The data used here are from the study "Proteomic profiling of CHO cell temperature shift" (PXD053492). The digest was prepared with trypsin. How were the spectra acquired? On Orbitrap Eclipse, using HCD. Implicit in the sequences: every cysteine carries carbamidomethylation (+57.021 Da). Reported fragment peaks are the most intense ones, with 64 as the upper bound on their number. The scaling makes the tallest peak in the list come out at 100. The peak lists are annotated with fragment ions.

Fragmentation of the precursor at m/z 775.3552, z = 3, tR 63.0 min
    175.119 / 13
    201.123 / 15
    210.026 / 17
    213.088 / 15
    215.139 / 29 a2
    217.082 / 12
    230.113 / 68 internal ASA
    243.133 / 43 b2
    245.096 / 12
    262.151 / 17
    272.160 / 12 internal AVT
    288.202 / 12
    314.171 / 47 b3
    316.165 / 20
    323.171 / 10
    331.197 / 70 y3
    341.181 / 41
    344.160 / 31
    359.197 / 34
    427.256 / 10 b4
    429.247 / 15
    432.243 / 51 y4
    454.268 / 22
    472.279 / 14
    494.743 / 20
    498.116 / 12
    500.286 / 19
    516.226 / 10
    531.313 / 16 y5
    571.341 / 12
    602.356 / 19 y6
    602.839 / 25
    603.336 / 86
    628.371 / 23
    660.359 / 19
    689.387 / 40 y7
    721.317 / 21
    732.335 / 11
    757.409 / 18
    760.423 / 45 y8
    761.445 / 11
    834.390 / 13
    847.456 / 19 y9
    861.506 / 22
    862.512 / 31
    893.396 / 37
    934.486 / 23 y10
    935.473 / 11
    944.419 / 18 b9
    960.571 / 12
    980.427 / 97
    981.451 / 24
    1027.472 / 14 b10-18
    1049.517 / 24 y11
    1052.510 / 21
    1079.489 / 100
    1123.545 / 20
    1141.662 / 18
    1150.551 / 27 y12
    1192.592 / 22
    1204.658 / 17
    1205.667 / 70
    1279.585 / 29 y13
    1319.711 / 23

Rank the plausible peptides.
* LEAIEDDSATETDSSASAVTPSK: near certain

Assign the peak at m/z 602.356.
That's y6 at m/z 602.356, in other words the last 6 residues (AVTPSK), charge 1+.

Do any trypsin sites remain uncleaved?
No.

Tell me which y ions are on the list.
y3, y4, y5, y6, y7, y8, y9, y10, y11, y12 and y13.

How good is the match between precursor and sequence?
Using the theoretical m/z of 775.3590, one obtains an error of -4.9 ppm.